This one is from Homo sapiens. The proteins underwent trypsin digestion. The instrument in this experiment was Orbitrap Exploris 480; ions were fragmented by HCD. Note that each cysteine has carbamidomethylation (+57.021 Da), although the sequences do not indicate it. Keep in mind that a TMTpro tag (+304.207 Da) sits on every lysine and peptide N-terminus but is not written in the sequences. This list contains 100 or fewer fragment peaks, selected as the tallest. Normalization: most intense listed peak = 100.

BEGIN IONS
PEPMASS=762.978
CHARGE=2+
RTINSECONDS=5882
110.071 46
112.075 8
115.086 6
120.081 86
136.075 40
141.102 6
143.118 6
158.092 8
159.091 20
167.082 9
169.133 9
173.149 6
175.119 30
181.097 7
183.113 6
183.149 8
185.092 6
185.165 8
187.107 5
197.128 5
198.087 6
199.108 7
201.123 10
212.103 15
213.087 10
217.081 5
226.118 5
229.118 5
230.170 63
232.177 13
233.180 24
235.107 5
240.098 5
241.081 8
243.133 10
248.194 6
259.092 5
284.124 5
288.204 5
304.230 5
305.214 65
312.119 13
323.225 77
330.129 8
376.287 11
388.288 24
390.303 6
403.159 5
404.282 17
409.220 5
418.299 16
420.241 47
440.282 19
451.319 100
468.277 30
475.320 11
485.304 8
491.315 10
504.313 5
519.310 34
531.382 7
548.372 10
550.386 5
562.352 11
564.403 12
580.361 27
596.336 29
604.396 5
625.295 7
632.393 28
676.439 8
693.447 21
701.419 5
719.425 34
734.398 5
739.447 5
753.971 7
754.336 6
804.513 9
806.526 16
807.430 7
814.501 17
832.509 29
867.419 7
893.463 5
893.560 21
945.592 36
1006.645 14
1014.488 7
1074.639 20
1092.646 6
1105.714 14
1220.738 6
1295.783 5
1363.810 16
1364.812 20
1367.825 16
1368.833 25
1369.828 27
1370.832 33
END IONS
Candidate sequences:
#1 DVLSLLEK, 0.99
Modifications: only the fixed ones
Elemental formula: C57[13C]14H123N11[15N]4O20
Share of listed intensity explained: 35%
Bonds covered: 7 of 7
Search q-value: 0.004
From protein: 14-3-3 protein zeta/delta (YWHAZ, P63104)
Protein's organism: Homo sapiens
Cleavage: one end was not made by the enzyme
Order taken from the database: none
Ions assigned:
| m/z | ion |
|---|---|
| 305.214 | whole tag |
| 420.241 | b1 |
| 451.319 | y1 |
| 491.315 | a2 |
| 519.310 | b2 |
| 562.352 | y2-H2O |
| 580.361 | y2 |
| 604.396 | a3 |
| 632.393 | b3 |
| 693.447 | y3 |
| 701.419 | b4-H2O |
| 719.425 | b4 |
| 753.971 | precursor-H2O^2 |
| 804.513 | a5 |
| 806.526 | y4 |
| 814.501 | b5-H2O |
| 832.509 | b5 |
| 893.560 | y5 |
| 945.592 | b6 |
| 1006.645 | y6 |
| 1074.639 | b7 |
| 1105.714 | y7 |